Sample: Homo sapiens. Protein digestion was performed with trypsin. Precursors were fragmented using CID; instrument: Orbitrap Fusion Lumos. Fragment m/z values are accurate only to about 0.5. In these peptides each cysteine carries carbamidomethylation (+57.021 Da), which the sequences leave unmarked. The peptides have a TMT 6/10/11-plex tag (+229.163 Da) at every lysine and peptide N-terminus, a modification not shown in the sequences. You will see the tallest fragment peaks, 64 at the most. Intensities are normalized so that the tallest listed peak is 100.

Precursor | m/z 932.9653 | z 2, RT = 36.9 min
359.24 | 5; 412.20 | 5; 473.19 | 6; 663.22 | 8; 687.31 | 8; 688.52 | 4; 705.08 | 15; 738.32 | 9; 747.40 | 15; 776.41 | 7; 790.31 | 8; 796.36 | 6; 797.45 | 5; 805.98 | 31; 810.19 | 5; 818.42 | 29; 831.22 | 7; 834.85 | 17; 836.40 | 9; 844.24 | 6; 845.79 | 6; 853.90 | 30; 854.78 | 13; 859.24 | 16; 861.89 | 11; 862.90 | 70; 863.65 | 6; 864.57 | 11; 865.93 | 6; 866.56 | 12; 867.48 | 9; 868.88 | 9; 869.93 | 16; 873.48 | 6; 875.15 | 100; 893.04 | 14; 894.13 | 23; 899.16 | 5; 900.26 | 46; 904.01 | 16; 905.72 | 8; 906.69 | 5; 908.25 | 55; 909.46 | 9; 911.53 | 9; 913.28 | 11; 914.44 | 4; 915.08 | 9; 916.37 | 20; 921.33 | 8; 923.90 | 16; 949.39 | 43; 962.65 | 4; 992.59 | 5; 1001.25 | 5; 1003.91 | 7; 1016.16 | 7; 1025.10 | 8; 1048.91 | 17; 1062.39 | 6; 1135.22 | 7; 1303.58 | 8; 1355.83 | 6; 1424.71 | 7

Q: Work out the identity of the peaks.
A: 359.24 = b1, 412.20 = y4-H3PO4, 473.19 = b2, 687.31 = b4, 705.08 = y12-H3PO4++ or y6-H3PO4, 818.42 = y7-H3PO4, 916.37 = y7, 921.33 = a6, 923.90 = parent-H2O++, 949.39 = b6, 1062.39 = b7, 1355.83 = b9, 1424.71 = b10-H3PO4

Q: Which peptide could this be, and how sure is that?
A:
#1 ENTLFDIHRS[Phospho]PAR, probability 0.99

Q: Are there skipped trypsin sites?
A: Missed cleavage count: 1; located after R9.

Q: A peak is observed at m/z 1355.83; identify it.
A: m/z 1355.83 represents b9, namely the first 9 residues (ENTLFDIHR), charge 1+.